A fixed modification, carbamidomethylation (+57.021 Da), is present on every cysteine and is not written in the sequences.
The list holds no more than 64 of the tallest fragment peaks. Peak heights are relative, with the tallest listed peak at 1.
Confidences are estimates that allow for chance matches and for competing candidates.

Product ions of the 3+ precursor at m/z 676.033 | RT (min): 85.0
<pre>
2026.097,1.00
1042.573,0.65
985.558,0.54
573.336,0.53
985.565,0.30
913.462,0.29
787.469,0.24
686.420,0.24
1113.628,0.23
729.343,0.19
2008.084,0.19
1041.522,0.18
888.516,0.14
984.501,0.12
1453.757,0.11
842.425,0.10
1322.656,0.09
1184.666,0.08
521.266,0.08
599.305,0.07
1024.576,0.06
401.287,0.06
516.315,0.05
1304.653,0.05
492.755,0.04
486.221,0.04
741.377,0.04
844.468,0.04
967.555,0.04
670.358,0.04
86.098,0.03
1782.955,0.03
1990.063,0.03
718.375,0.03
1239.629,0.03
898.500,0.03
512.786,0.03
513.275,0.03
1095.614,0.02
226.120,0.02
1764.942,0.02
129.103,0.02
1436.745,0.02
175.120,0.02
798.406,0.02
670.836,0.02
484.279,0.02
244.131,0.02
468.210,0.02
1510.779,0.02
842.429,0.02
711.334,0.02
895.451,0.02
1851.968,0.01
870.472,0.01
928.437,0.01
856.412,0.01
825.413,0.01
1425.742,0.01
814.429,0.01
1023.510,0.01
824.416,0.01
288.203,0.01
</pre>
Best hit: DKPATSEIAAGPTTLGDLLR - very strong
Molecular formula: C87H148N24O31; Bonds covered: 14 of 19; Protein: 30S ribosomal protein S1 (rpsA, A0A5E6SFB1); Protein positions: 538-557; Taxon: Pseudomonas fluorescens; Measured neutral mass: 2025.077 Da
Assignments:
86.098  Imm-L/I
175.120  y1
226.120  b2-18
244.131  b2
288.203  y2
401.287  y3
484.279  y9-18^2
486.221  int. PATSE
492.755  b10^2
516.315  y4
521.266  b11^2
573.336  y5
599.305  int. PATSEI
670.358  precursor-17^3
670.836  b14^2
686.420  y6
711.334  b7-18
718.375  b15-18^2
729.343  b7
787.469  y7
814.429  a8
824.416  b8-18
842.425  b8
888.516  y8
895.451  b9-18
913.462  b9
967.555  y9-18
984.501  b10
985.565  y9
1023.510  b11-18
1024.576  y10-18
1041.522  b11
1095.614  y11-18
1113.628  y11
1184.666  y12
1239.629  b13
1322.656  b14-18
1453.757  b15
1510.779  b16
1764.942  y18-18
1782.955  y18
1851.968  b19
2026.097  precursor

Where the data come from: Origin (species): Pseudomonas fluorescens. Cultures grown 24 h in BHI broth, pelleted; whole-cell lysates urea-denatured, cysteines alkylated with iodoacetamide, trypsin digested; nanoLC-MS/MS on TripleTOF 6600 with information-dependent acquisition, ProteinPilot search against UniProt P. fluorescens. Proteins were subjected to digestion with trypsin. These spectra were measured on TripleTOF 6600.